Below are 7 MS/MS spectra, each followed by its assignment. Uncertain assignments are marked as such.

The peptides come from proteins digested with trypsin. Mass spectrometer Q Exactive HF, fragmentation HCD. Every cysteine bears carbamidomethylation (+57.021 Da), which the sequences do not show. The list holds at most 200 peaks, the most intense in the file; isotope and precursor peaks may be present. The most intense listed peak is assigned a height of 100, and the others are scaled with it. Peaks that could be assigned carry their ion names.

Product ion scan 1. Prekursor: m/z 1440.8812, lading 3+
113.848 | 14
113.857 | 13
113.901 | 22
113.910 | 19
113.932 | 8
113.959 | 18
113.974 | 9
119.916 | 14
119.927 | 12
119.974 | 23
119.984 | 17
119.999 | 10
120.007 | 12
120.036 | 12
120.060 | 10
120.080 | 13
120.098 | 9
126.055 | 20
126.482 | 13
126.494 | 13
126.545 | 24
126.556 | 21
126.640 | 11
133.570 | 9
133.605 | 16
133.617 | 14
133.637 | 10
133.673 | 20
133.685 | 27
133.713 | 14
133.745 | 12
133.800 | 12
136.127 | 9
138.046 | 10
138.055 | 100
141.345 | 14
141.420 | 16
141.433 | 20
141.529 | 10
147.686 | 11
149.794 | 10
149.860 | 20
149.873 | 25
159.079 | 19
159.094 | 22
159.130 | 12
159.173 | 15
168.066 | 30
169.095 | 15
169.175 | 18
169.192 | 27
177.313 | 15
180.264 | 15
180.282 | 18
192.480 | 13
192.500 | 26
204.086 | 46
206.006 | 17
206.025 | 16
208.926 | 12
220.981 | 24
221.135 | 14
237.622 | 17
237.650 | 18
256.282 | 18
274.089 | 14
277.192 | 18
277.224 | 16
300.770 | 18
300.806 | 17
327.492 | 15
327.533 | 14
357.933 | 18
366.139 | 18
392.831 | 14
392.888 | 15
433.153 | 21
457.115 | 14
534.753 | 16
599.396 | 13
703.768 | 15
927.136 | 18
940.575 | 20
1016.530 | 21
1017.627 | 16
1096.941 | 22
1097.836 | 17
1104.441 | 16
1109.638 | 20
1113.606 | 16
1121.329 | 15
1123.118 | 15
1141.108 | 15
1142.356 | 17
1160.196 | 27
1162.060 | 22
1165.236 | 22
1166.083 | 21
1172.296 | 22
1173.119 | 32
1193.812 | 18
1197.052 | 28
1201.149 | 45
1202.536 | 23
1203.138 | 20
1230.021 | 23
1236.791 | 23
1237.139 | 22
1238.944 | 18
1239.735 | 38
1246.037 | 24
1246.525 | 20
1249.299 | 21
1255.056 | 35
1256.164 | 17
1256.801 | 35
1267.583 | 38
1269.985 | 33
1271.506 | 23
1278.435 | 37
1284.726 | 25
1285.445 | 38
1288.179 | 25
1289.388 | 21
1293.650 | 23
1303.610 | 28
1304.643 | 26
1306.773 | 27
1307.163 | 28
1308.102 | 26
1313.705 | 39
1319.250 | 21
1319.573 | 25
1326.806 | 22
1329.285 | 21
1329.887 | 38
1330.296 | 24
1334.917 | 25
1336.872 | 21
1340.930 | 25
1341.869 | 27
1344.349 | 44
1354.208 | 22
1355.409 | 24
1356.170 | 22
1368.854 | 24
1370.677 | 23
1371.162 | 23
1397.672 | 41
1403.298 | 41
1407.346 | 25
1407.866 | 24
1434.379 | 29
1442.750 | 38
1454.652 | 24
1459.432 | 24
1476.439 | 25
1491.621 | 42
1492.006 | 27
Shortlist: not identified

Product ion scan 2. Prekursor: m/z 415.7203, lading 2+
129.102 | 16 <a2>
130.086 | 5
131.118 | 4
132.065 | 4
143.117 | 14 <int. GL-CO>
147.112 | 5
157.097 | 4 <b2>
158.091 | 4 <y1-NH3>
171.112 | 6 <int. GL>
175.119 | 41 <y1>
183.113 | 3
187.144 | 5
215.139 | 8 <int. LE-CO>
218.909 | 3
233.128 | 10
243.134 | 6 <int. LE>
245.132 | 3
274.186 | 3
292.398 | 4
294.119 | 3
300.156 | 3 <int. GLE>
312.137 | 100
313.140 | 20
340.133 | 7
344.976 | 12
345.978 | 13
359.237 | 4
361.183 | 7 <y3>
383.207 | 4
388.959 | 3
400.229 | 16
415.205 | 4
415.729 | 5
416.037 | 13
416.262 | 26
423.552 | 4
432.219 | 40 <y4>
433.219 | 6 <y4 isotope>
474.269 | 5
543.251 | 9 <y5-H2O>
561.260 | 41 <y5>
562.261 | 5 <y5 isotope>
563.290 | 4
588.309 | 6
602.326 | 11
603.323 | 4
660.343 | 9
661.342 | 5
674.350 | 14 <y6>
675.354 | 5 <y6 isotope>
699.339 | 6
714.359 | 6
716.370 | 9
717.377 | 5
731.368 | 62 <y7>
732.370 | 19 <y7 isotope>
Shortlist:
1. VGLEAADR (confidence 0.95)

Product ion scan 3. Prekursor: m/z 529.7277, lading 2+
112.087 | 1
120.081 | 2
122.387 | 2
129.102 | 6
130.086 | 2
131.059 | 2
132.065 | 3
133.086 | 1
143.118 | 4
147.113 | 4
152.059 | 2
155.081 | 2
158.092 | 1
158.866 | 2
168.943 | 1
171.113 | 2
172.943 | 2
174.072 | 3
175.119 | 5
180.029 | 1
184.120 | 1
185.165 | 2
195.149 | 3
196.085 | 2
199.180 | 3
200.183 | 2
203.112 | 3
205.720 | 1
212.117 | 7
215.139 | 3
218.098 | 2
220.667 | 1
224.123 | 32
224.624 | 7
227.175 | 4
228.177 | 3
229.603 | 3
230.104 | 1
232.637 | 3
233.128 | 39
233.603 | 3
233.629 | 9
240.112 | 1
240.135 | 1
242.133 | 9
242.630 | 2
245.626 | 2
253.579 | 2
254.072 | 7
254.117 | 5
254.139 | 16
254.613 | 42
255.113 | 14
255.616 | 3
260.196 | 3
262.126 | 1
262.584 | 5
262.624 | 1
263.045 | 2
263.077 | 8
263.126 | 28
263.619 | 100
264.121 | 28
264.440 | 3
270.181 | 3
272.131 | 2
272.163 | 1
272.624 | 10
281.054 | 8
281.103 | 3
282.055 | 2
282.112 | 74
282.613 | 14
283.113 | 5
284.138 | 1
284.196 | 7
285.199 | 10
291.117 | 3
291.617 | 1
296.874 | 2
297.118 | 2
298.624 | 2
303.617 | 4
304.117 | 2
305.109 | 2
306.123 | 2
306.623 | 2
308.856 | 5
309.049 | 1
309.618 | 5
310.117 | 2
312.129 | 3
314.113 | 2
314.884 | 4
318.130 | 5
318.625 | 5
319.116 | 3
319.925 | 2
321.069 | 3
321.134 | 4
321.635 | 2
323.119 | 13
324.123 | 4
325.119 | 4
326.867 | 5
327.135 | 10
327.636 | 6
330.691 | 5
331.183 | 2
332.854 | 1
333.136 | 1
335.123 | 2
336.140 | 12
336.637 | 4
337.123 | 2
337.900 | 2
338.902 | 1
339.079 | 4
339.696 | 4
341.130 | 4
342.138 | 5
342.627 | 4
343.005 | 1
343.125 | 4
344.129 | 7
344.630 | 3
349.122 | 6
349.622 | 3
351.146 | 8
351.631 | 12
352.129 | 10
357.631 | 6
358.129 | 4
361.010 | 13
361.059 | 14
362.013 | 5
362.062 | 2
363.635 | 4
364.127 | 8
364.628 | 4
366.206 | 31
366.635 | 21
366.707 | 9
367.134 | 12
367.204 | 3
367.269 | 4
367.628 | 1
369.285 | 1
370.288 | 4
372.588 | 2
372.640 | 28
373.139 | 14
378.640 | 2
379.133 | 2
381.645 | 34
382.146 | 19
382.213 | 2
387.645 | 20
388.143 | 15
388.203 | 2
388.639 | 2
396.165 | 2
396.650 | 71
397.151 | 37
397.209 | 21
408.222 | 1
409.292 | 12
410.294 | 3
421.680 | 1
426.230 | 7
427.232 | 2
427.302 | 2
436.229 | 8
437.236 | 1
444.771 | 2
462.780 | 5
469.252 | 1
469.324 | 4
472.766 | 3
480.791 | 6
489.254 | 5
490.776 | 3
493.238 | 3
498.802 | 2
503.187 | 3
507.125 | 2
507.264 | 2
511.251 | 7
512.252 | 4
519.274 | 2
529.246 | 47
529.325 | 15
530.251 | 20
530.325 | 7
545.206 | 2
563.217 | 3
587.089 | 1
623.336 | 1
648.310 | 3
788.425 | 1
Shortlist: no confident match

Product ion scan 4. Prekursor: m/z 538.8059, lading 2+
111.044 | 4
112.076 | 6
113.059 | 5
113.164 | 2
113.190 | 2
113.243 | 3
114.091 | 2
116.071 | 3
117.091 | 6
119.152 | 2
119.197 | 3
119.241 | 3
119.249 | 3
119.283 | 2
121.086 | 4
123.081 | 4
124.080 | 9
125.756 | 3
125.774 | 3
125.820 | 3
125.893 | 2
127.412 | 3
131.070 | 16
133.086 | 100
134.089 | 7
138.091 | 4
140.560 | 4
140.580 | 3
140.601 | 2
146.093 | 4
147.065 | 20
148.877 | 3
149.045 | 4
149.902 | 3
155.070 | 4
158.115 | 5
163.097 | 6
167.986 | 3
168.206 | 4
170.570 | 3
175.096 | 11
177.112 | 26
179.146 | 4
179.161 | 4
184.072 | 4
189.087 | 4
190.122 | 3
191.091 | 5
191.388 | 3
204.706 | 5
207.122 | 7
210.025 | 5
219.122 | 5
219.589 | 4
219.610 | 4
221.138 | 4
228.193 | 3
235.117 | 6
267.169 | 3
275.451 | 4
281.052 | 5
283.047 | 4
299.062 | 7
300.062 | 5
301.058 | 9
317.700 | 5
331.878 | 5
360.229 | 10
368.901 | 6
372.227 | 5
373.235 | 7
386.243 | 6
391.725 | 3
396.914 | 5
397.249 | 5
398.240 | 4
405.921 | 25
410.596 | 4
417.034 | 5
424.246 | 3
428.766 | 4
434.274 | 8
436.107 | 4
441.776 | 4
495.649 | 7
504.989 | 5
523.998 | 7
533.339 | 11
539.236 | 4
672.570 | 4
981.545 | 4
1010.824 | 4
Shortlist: unassigned

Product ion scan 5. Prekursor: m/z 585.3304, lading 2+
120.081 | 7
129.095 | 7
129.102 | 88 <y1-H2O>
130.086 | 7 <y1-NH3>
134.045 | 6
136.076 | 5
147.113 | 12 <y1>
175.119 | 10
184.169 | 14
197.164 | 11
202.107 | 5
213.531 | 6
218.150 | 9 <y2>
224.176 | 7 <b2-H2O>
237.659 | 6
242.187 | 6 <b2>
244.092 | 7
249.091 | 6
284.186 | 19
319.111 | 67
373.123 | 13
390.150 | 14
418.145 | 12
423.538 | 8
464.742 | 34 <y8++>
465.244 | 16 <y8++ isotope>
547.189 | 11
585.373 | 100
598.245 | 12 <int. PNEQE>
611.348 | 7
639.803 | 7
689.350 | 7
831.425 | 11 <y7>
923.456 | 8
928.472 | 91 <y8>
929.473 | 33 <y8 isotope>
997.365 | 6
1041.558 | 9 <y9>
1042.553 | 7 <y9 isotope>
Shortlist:
1. KLPNEQELAK (confidence 0.90)

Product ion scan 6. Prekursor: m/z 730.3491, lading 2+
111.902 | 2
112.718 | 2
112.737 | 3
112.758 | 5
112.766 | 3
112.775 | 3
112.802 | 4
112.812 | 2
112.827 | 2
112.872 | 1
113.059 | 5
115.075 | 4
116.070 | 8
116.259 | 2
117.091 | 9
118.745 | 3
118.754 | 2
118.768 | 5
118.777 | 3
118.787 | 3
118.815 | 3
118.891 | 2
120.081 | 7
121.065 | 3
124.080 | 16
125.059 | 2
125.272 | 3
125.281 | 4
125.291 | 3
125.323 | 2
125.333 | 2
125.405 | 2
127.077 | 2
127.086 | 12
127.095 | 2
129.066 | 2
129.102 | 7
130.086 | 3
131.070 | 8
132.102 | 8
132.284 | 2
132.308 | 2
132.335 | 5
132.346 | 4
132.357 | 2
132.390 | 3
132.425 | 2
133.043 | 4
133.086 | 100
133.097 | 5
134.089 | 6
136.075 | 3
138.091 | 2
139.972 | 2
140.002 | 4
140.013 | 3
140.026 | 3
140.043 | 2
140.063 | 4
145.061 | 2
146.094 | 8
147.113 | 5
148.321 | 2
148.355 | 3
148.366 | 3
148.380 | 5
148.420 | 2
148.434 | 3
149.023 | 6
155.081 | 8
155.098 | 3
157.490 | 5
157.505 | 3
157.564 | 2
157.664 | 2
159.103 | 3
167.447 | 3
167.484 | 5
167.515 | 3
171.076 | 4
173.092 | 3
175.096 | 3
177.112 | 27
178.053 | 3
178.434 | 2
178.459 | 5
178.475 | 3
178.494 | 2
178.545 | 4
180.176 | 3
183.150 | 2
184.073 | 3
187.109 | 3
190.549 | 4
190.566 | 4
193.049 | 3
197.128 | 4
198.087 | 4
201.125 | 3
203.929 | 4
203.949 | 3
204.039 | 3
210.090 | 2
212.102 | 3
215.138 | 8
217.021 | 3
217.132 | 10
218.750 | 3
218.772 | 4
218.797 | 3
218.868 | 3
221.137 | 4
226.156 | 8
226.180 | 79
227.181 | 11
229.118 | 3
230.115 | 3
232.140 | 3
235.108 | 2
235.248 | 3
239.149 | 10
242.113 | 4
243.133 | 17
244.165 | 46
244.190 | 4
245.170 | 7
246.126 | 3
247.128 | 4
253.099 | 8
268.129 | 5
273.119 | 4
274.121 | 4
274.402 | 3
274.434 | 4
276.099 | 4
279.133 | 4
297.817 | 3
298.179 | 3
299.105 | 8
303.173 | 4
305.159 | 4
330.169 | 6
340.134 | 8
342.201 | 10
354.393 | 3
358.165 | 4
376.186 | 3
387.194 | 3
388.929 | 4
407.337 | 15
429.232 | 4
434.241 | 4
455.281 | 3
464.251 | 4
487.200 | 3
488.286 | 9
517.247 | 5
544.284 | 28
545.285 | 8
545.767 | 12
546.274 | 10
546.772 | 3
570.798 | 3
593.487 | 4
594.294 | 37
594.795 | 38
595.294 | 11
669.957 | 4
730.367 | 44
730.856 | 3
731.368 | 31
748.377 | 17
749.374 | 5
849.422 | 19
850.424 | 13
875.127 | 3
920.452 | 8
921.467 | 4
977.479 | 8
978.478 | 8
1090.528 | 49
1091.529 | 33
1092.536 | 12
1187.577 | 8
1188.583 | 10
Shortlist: no reliable match

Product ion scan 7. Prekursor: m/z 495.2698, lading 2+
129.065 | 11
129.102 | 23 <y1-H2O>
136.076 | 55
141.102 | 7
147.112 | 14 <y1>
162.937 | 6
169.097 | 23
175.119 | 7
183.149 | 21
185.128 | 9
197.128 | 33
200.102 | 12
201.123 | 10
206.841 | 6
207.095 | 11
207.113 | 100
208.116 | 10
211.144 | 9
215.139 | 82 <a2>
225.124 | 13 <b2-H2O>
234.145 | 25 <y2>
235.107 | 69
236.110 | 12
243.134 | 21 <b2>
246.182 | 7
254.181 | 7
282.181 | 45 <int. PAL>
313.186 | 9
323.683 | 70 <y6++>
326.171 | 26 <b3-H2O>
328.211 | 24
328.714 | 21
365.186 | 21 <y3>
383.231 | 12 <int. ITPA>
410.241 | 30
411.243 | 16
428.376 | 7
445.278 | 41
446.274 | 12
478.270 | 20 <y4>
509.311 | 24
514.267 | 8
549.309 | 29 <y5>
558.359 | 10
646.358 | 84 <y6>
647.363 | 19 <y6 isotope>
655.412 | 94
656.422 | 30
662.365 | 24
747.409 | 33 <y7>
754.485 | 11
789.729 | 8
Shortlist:
1. EITPALMSK (confidence 0.99)